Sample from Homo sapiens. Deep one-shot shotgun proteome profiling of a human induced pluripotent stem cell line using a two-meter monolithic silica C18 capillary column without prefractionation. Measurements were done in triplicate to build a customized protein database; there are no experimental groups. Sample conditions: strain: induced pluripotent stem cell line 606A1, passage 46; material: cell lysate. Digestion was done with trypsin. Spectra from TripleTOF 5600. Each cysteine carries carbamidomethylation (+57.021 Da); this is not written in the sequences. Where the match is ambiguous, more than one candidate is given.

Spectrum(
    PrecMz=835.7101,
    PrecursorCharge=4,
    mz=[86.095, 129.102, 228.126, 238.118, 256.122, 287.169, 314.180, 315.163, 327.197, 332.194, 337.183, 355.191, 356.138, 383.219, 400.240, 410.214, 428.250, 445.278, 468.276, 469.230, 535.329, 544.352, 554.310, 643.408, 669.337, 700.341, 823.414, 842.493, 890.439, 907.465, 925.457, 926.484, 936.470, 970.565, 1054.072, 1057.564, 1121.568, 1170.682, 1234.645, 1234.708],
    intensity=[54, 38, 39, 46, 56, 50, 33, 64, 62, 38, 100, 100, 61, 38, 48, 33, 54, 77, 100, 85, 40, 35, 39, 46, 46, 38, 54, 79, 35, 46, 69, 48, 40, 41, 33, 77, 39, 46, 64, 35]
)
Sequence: GSGLLGSQPQPVIPASVIPEELISQAQVVLQGK, fairly confident
Modifications: none
Formula: C149H251N39O47
Precursor mass error: -10.1 ppm
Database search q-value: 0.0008
Organism: Homo sapiens
Neutral mass: 3338.811 Da
Order taken from the database: G1-L4, G6-Q10, P11-L22, I23-S24, A26-Q27, Q31-K33
Identified fragments:
| m/z | ion |
|---|---|
| 332.194 | y3 |
| 445.278 | y4 |
| 544.352 | y5 |
| 643.408 | y6 |
| 842.493 | y8 |
| 970.565 | y9 |
| 1170.682 | y11 |
| 315.163 | b4 |
| 428.250 | b5 |
| 925.457 | b10 |
| 129.102 | y1-18 |
| 314.180 | y3-18 |
| 907.465 | b10-18 |
| 287.169 | a4 |
| 469.230 | IPEE internal |
| 86.095 | immonium L/I |